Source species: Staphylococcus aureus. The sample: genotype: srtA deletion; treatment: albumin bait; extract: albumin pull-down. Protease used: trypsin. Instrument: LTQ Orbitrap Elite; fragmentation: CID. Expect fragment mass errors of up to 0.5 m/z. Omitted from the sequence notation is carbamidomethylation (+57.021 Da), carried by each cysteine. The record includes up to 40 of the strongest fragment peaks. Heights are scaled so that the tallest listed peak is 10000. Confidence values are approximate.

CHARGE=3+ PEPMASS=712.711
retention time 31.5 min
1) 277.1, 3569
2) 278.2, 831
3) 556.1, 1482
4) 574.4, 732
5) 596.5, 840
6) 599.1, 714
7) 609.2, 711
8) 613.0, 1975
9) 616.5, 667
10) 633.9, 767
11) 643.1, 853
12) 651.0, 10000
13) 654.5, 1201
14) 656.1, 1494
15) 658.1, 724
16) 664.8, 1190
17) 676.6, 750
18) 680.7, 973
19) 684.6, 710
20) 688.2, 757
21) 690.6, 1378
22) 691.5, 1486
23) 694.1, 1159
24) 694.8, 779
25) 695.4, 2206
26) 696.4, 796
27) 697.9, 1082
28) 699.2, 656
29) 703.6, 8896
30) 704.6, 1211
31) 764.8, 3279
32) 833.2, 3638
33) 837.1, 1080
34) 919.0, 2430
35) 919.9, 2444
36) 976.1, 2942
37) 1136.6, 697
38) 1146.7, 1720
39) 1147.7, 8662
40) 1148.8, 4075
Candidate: SVLGDHVNQAGSLVEADRLR
Probability: 60%
Not ruled out: something unlisted (40%)
Precursor neutral mass: 2135.111 Da
Peaks accounted for: y12^2 at 658.1; y14^2 at 764.8; y15^2 at 833.2; y15^3 at 556.1; y17^2 at 919.0; y17^3 at 613.0; y18^3 at 651.0; b6 at 609.2; b12-H2O^2 at 574.4